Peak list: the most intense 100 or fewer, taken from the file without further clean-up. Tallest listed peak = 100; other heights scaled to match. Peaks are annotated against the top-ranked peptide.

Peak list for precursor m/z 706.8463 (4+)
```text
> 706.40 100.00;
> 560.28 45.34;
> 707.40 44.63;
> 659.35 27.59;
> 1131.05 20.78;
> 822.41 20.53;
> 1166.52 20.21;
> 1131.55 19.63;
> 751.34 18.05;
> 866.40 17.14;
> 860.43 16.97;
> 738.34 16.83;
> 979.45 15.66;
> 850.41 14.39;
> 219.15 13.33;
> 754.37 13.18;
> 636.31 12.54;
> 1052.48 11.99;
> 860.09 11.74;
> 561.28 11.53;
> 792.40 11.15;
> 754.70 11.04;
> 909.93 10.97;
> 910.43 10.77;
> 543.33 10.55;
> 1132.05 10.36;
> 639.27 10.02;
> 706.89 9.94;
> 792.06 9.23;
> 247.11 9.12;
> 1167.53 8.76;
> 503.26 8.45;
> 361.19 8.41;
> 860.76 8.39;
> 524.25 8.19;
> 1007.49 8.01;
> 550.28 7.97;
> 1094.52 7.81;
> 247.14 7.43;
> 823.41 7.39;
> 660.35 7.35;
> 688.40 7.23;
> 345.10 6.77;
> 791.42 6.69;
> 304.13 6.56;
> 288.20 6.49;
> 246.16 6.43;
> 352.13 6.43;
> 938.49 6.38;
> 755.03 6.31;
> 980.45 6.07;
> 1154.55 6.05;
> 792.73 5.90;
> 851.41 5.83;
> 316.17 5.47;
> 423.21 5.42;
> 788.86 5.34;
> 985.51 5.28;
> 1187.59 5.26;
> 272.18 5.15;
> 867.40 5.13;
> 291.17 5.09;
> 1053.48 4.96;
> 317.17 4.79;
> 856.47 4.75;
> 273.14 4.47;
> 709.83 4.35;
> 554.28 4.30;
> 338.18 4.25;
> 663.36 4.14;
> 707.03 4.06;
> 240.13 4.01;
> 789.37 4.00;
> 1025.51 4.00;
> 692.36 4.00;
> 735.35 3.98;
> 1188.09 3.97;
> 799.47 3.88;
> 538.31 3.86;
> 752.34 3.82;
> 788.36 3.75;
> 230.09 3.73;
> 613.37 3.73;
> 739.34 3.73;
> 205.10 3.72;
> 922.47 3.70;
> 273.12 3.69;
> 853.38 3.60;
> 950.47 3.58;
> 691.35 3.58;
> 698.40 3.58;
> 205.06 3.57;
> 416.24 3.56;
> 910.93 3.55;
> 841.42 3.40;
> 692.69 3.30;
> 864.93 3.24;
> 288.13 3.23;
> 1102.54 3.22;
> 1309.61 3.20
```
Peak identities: 240.13 [b(3)-CH4SO]; 247.11 [b(2)]; 304.13 [b(3)]; 352.13 [int M[+15.9949]GF]; 554.28 [y(9)^2]; 636.31 [y(5)]; 735.35 [y(20)^3]; 751.34 [y(6)]; 752.34 [y(6) M+1]; 754.37 [y(21)^3]; 754.70 [y(21)^3 M+1]; 755.03 [y(21)^3 M+2]; 792.06 [y(22)^3]; 792.40 [y(22)^3 M+1]; 792.73 [y(22)^3 M+2]; 850.41 [y(7)]; 851.41 [y(7) M+1]; 860.09 [y(24)^3]; 860.43 [y(24)^3 M+1]; 860.76 [y(24)^3 M+2]; 866.40 [b(9)]; 867.40 [b(9) M+1]; 922.47 [y(16)^2]; 979.45 [y(8)]; 980.45 [y(8) M+1]; 1102.54 [y(20)^2]; 1131.05 [y(21)^2]; 1131.55 [y(21)^2 M+1]; 1132.05 [y(21)^2 M+2]; 1187.59 [y(22)^2]; 1188.09 [y(22)^2 M+1]; 1309.61 [y(11)]
Ranking: {"VM[+15.9949]GFIGGTSDRPAPISDKEVDAIM[+31.9898]NR": "85%"}
Elemental formula: C118H194N34O42S2 | Precursor error: +1.0 ppm | Share of listed intensity explained: 32% | Cleavages seen: 13 of 25 | Neutral mass: 2823.356 Da | Stretches of unproven order: V1-M2, G7-S9, R11-I15, S16-D17, A22-R26

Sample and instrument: The digestion used trypsin. Note that the data were acquired on Q Exactive HF with HCD fragmentation.